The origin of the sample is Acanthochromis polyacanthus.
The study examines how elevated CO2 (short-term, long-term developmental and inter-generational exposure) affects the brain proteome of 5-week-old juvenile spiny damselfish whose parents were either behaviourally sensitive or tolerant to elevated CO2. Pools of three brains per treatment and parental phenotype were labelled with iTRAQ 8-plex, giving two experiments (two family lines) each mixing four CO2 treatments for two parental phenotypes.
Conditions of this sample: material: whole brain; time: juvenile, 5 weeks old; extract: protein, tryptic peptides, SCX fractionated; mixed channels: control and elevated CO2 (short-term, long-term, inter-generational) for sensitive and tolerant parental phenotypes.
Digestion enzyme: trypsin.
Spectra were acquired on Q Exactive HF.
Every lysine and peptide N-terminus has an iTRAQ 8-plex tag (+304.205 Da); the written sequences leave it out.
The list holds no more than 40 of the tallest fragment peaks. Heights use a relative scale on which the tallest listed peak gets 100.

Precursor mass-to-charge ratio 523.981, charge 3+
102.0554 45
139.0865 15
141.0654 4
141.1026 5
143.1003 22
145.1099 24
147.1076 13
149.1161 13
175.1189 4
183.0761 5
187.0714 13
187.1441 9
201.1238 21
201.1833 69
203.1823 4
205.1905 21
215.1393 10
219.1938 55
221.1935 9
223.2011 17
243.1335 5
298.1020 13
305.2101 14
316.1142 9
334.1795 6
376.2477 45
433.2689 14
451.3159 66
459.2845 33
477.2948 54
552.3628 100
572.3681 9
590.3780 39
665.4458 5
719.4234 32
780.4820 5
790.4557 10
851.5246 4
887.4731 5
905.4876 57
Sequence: ATIEADITK
How sure: 99%
Modifications: only the fixed ones | Elemental formula: C55[13C]14H120N16[15N]2O22 | Explained intensity: 64% | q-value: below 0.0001 | From protein: Apolipoprotein A-I-1-like (A0A3Q1F658) | Position in protein: 88-96 | Neutral mass: 1568.921 Da
What each peak is: 451.32 = y1; 552.36 = y2; 665.45 = y3; 376.25 = b1; 477.29 = b2; 590.38 = b3; 719.42 = b4; 790.46 = b5; 905.49 = b6; 459.28 = b2-H2O; 572.37 = b3-H2O; 887.47 = b6-H2O; 187.07 = internal-AD; 187.14 = internal-TI-CO; 215.14 = internal-TI; 243.13 = internal-IE; 298.10 = internal-EAD-H2O; 316.11 = internal-EAD; 102.06 = imm E; 305.21 = intact tag